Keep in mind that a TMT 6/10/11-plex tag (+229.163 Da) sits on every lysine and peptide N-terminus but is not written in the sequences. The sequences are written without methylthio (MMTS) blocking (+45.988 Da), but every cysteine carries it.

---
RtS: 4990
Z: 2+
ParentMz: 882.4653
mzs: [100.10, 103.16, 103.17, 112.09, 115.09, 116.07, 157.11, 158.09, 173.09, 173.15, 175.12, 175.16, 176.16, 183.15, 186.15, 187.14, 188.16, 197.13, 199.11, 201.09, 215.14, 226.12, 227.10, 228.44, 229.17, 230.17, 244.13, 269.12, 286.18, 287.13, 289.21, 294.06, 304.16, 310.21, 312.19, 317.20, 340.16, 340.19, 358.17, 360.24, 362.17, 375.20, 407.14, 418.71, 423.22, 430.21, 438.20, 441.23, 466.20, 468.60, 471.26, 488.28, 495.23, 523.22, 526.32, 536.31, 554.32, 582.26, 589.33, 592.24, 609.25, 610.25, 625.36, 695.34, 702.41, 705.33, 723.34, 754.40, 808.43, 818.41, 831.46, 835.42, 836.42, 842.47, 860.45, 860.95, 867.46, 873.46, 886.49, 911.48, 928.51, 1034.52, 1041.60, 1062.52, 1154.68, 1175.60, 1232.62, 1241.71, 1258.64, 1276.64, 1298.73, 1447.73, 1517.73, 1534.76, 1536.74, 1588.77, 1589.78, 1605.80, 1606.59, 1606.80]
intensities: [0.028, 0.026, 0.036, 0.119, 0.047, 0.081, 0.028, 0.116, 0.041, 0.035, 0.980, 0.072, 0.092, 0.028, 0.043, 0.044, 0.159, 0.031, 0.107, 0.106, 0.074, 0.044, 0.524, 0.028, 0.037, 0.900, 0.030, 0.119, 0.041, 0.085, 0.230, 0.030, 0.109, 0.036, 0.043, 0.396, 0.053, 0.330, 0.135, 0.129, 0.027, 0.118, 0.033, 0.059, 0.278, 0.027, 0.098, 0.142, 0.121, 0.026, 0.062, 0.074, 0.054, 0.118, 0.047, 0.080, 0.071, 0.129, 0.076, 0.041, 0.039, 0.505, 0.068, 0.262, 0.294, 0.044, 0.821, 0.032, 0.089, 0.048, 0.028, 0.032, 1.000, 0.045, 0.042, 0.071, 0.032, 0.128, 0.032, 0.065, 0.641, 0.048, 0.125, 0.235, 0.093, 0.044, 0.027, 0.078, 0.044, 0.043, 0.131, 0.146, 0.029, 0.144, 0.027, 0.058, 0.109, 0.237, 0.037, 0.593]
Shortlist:
#1 SCGSLLPELTLAER	high, 99%
Mods: only the fixed ones | Theoretical neutral mass: 1762.9160 Da | Intensity explained: 76% | Bonds covered: 13 of 13 | From protein: Leucine-rich PPR motif-containing protein, mitochondrial (LRPPRC, G1T8M9) | Residues: 193-206 | Precursor neutral mass: 1762.916 Da
Matched peaks: 836.42 b6; 175.12 y1; 230.17 intact tag; 723.34 b5; 928.51 y8; 227.10 internal-PE; 610.25 b4; 317.20 b1; 340.19 internal-LPE; 702.41 y6; 695.34 a5; 1062.52 b8; 289.21 a1; 1447.73 y13; 441.23 internal-PELT; 358.17 y3-17; 1298.73 y12; 582.26 a4; 873.46 prec-18^2+; 1041.60 y9; 466.20 b2; 112.09 R-17 immonium; 375.20 y3; 523.22 b3; 158.09 y1-17; 304.16 y2; 199.11 internal-PE-28; 201.09 internal-AE; 438.20 a2; 1154.68 y10; 808.43 a6; 287.13 y2-17; 1241.71 y11; 589.33 y5; 488.28 y4; 215.14 internal-LT; 554.32 internal-PELTL; 625.36 internal-PELTLA; 911.48 y8-17; 471.26 y4-17; 495.23 a3; 1034.52 a8; 818.41 b6-18; 705.33 b5-18; 1175.60 b9; 187.14 internal-LT-28; 1258.64 b10-18; 1276.64 b10; 173.09 internal-AE-28; 592.24 b4-18; 286.18 internal-TLA; 407.14 internal-CGSL; 197.13 internal-LT-18; 294.06 internal-CGS; 157.11 y1-18; 831.46 y7

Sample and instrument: Derived from Oryctolagus cuniculus. Conditions of this sample: strain: New Zealand White; material: left ventricular myocardium; tmt channels: daunorubicin-treated and saline control, 3 animals each. Proteolysis: trypsin. Fragmentation was carried out by HCD, with Q Exactive as the instrument.